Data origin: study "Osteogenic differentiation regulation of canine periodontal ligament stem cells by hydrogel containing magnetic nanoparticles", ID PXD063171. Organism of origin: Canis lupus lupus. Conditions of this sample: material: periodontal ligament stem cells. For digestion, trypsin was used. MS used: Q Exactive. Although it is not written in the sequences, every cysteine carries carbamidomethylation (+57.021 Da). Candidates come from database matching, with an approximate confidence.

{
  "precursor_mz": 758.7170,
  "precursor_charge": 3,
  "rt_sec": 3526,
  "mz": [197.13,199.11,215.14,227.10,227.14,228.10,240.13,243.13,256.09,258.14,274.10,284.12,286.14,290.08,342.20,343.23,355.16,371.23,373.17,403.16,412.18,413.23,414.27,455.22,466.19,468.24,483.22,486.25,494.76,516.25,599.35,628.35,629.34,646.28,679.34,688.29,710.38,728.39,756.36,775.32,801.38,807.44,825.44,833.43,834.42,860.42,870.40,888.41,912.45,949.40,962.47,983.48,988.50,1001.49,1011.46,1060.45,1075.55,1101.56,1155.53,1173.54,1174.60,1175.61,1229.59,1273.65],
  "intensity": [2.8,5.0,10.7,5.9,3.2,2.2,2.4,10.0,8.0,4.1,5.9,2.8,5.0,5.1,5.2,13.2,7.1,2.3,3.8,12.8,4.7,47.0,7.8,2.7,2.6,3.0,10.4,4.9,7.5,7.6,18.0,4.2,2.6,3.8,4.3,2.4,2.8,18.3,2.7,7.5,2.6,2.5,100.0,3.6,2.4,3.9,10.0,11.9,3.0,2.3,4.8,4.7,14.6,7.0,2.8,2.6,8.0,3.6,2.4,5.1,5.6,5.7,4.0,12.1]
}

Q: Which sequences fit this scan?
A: DGTVLCELIN(+0.98)GLYPEGQAPVK (strong, 95%)

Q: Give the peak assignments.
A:
m/z 197.13: internal-PV
m/z 199.11: internal-PE-CO
m/z 215.14: internal-EL-CO
m/z 227.10: internal-PE
m/z 240.13: internal-GTV-H2O
m/z 243.13: internal-EL
m/z 256.09: b3-H2O
m/z 258.14: internal-GTV
m/z 274.10: b3
m/z 284.12: internal-PEG
m/z 286.14: internal-IN(+0.98)G
m/z 290.08: internal-CE
m/z 342.20: internal-LIN(+0.98)
m/z 343.23: y3
m/z 355.16: b4-H2O
m/z 371.23: internal-GTVL
m/z 373.17: b4
m/z 403.16: internal-LCE
m/z 412.18: internal-PEGQ
m/z 413.23: y8(2+)
m/z 414.27: y4
m/z 468.24: b5-H2O
m/z 483.22: internal-PEGQA
m/z 486.25: b5
m/z 494.76: y9(2+)
m/z 516.25: internal-LCEL
m/z 599.35: y6
m/z 646.28: b6
m/z 710.38: y7-H2O
m/z 728.39: y7
m/z 775.32: b7
m/z 807.44: y8-H2O
m/z 825.44: y8
m/z 860.42: a8
m/z 870.40: b8-H2O
m/z 888.41: b8
m/z 983.48: b9-H2O
m/z 988.50: y9
m/z 1001.49: b9
m/z 1155.53: b11-H2O
m/z 1173.54: b11
m/z 1273.65: y12

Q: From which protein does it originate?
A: Transgelin (TAGLN2, A0A8P0T0V1), residues 527 to 547 (shared; other genes: 4).

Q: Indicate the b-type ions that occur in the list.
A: b3, b4, b5, b6, b7, b8, b9 and b11.

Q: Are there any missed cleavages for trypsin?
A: No site was missed.

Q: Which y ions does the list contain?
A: y3, y4, y6, y7, y8, y9 and y12.